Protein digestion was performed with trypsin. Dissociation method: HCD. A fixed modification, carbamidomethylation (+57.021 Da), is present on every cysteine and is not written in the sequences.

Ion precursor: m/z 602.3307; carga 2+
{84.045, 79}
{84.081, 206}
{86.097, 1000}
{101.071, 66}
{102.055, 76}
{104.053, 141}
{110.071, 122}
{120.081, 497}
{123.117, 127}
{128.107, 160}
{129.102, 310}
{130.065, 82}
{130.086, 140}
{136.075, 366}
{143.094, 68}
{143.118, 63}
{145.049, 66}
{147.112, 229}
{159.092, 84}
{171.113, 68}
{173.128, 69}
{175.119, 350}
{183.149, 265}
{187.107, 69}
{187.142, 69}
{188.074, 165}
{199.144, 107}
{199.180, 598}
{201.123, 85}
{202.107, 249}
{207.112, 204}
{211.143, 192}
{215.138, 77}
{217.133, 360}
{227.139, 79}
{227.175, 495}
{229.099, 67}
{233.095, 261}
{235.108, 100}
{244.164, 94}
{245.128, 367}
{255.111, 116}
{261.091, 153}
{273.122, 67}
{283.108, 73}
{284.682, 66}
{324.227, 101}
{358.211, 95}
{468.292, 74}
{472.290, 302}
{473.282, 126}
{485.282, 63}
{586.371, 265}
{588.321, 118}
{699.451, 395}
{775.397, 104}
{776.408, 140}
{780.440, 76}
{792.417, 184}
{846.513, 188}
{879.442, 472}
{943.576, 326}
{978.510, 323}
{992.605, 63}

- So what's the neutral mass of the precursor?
  1202.647 Da, found by subtracting 1.00728 from the m/z and multiplying the difference by 2.

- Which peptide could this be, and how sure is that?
  #1 MEPFLLNAIR 99%

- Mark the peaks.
  86.097 immonium L/I; 120.081 immonium F; 699.451 y6; 175.119 y1; 943.576 y8; 472.290 y8++; 586.371 y5; 233.095 a2; 846.513 y7; 261.091 b2; 104.053 immonium M; 473.282 y4; 358.211 int(PFL); 84.045 immonium E-H2O; 102.055 immonium E

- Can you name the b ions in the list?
  b2.

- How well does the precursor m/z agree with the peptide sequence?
  Using the theoretical m/z of 602.3314, one obtains an error of -1.1 ppm.

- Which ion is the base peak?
  The ion observed at m/z 86.097 is immonium L/I. It represents the immonium ion of leucine or isoleucine.